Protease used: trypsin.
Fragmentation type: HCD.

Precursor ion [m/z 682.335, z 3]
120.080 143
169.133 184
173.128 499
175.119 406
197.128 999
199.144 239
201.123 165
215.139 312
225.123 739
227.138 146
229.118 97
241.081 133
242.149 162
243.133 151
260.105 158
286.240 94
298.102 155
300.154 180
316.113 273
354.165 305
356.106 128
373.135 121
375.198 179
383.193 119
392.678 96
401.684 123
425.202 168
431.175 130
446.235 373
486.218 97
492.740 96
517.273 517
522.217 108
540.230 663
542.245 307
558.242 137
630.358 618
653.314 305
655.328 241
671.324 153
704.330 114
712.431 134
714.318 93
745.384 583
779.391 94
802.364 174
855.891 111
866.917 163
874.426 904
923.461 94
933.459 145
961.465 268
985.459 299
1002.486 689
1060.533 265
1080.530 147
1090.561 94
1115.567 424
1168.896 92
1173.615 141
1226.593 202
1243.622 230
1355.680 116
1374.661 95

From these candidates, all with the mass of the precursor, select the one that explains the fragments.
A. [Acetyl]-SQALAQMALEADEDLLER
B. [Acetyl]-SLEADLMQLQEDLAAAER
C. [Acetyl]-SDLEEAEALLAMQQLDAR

Best fit: B
The counts of b and y ions that match are 1 for A, 15 for B and 1 for C.

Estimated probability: 0.99
Peak identities: y1 175.119 | y3 375.198 | y4 446.235 | y5 517.273 | y6 630.358 | y7 745.384 | y8 874.426 | y9 1002.486 | y10 1115.567 | y11 1243.622 | y12 1374.661 | b2 243.133 | b5 558.242 | b6 671.324 | b7 802.364 | y9-17 985.459 | y9-18^2 492.740 | y11-17 1226.593 | b2-18 225.123 | b3-18 354.165 | b4-18 425.202 | b5-18 540.230 | b6-18 653.314 | a2 215.139 | DL internal 229.118 | QL internal 242.149 | MQ internal 260.105 | EAD-18 internal 298.102 | ADL internal 300.154 | EAD internal 316.113 | QED internal 373.135 | LQED internal 486.218
Probably co-isolated: SLLSDVEELVEKENQASR [z=3] - b2 201.123 | y6 704.330 | y8 961.465 | y9 1060.533 | y10 1173.615